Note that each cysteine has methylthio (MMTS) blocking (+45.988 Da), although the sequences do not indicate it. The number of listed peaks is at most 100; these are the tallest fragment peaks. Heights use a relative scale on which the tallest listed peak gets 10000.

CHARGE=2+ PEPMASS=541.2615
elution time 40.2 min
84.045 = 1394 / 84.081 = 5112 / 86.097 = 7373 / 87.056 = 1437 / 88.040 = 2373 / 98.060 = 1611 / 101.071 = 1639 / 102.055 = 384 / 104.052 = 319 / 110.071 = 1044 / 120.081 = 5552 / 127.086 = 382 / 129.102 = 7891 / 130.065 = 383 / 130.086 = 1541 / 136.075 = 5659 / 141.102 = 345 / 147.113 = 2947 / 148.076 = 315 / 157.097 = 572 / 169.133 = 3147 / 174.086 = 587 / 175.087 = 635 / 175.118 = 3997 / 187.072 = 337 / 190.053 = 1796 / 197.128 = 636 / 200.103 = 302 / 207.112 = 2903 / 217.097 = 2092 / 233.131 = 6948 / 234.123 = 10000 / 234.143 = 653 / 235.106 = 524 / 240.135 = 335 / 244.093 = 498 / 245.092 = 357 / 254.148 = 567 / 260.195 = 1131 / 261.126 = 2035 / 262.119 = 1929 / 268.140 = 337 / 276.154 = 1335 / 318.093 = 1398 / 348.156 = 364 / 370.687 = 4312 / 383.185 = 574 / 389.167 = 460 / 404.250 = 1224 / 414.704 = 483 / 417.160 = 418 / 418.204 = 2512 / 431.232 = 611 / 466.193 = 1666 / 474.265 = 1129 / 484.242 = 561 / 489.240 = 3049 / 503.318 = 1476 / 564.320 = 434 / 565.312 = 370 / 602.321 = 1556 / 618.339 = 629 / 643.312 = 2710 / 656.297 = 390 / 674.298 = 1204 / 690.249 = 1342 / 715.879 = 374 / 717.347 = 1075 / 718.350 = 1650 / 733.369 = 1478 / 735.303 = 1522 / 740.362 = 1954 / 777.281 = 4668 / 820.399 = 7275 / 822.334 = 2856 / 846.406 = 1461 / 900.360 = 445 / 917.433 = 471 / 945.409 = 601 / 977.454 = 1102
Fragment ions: 84.05 imm(E-H2O), 84.08 imm(K-NH3), 87.06 a1, 88.04 imm(D), 102.06 imm(E), 120.08 imm(F), 129.10 y1-H2O, 130.09 y1-NH3, 147.11 y1, 234.12 a2, 245.09 b2-NH3, 262.12 b2, 276.15 y2, 318.09 int SDD, 404.25 y3, 417.16 int SDDV, 484.24 y8^2, 503.32 y4, 618.34 y5, 733.37 y6, 820.40 y7
Proposed peptide: NFSDDVKEK, 0.99
Mods: none | Molecular formula: C46H72N12O18 | Theoretical neutral mass: 1080.5088 Da | Explained intensity: 39% | Backbone bonds with an ion: 8 of 8 | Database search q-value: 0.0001 | Source protein: Methylenetetrahydrofolate dehydrogenase [NAD(+)] (MTD1, Q02046) | Species: Saccharomyces cerevisiae | Measured neutral mass: 1080.508 Da | Stretches of unproven order: none

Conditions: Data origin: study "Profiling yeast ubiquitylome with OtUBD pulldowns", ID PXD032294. Taxonomy: Saccharomyces cerevisiae. Digestion enzyme: trypsin. Instrument used: Q Exactive.